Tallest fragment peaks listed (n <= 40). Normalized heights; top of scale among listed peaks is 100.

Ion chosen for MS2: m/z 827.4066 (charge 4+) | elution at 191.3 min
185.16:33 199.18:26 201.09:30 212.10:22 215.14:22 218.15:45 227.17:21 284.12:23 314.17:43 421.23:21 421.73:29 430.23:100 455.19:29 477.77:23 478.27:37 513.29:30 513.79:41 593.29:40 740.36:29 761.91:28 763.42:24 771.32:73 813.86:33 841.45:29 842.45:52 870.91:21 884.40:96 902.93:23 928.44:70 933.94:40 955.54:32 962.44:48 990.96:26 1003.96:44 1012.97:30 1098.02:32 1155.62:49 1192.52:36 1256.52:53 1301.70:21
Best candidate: FM[+15.9949]DGFRYDAHPMGILVGTLGALSTFYPDAK
Conf.: 85%
Other possibilities: FMDGFRYDAHPM[+15.9949]GILVGTLGALSTFYPDAK (prob. 5%)
PTMs: oxidation on M2
Calculated mass: 3305.5889 Da
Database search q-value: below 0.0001
Protein match: Citrate synthase (gltA, Q8KBF3)
Precursor neutral mass: 3305.597 Da
Fragment annotation, taking the likeliest candidate: 199.18 = IL-28 internal; 215.14 = TL internal; 218.15 = y(2); 227.17 = IL internal; 284.12 = PDA internal; 430.23 = y(4); 593.29 = y(5); 740.36 = y(6); 771.32 = b(13)^2; 884.40 = b(15)^2; 928.44 = y(8); 933.94 = b(16)^2; 962.44 = b(17)^2; 1003.96 = b(18)-18^2; 1012.97 = b(18)^2; 1098.02 = b(20)^2; 1192.52 = b(10)-64; 1256.52 = b(10)

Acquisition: The material is from Chlorobaculum tepidum TLS. Recorded for this sample: material: whole cell lysate; time: 40 hours post incubation. The proteins underwent trypsin digestion. Acquired with HCD fragmentation.